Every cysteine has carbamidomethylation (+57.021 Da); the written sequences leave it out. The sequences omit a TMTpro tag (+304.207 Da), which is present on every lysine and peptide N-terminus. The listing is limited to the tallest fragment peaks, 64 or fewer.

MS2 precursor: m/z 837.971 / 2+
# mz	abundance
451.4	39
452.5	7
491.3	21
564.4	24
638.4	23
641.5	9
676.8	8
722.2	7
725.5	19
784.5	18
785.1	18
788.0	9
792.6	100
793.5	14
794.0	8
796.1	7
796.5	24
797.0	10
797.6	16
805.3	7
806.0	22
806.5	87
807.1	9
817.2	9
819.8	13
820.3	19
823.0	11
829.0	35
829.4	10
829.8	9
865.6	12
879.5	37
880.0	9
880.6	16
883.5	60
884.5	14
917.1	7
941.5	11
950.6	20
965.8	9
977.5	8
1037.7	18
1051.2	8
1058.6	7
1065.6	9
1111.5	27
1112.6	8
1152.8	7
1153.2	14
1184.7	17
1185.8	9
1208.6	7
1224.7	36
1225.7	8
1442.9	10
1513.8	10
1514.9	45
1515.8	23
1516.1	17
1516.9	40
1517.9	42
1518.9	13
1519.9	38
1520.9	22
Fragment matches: y1 +K (451.4), y2 +L (564.4), y4 +PM (792.6), y5 +S (879.5), y6 +A (950.6), y7 +S (1037.7), y8 +F (1184.7), b2 +GE (491.3), b3 +F (638.4), b4 +S (725.5), b5 +A (796.5), b6 +S (883.5), b8 +PM (1111.5), b9 +L (1224.7), b6-18 (865.6), prec-18^2 (829.0), y1 13C (452.5), y4 13C (793.5), b6 13C (884.5), b8 13C (1112.6), y8 13C (1185.8), b9 13C (1225.7)
Best hit: GEFSASPMLK [99%]
Modified residues: only the fixed ones
Calculated monoisotopic mass: 1673.9308 Da
Explained intensity: 46%
Bond coverage: 7 of 9
Protein match: Serine/arginine repetitive matrix protein 2 (SRRM2, Q9UQ35)
Protein positions: 1119-1128
Order not fixed by the main ion series: G1-E2, P7-M8

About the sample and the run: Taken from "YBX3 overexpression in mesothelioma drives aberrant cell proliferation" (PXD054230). Species: Homo sapiens. Protease for the digest: trypsin. Spectra were acquired by CID fragmentation; the instrument was Orbitrap Fusion Lumos. Fragment m/z values are accurate only to about 0.5.